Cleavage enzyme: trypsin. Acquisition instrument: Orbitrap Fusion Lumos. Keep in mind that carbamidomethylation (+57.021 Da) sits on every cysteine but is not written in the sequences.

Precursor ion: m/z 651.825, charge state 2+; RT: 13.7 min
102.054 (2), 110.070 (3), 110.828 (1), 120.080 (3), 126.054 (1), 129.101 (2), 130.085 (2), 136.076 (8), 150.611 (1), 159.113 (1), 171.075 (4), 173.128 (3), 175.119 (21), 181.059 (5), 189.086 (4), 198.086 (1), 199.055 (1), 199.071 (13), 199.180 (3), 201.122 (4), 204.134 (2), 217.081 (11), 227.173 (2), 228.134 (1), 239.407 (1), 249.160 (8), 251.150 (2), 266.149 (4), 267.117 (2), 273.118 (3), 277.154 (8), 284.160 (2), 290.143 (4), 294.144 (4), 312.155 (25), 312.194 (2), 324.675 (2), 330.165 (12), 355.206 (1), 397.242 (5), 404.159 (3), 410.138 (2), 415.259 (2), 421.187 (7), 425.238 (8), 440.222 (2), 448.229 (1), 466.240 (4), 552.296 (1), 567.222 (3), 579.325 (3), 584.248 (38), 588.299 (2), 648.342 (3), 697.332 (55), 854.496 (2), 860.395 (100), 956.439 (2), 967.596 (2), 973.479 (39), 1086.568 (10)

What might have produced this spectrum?
ESLLYLYMDR
Posterior probability: 99%

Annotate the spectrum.
a1 102.05 | Imm-Y 136.08 | internal SL-CO 173.13 | y1 175.12 | a2 189.09 | b2-H2O 199.07 | internal LL-CO 199.18 | internal SL 201.12 | b2 217.08 | internal LL 227.17 | internal LY-CO 249.16 | y2-NH3 273.12 | internal LY 277.15 | y2 290.14 | b3-H2O 312.16 | b3 330.17 | y3-NH3 404.16 | internal YMD 410.14 | y3 421.19 | b4-H2O 425.24 | y4-NH3 567.22 | y4 584.25 | b5-H2O 588.30 | y5 697.33 | y6 860.40 | y7 973.48 | y8 1086.57

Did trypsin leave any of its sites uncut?
No missed cleavages.

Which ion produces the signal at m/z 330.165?
The ion observed at m/z 330.165 is b3. It represents the first 3 residues (ESL), charge 1+.

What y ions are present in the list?
y1, y2, y3, y4, y5, y6, y7 and y8.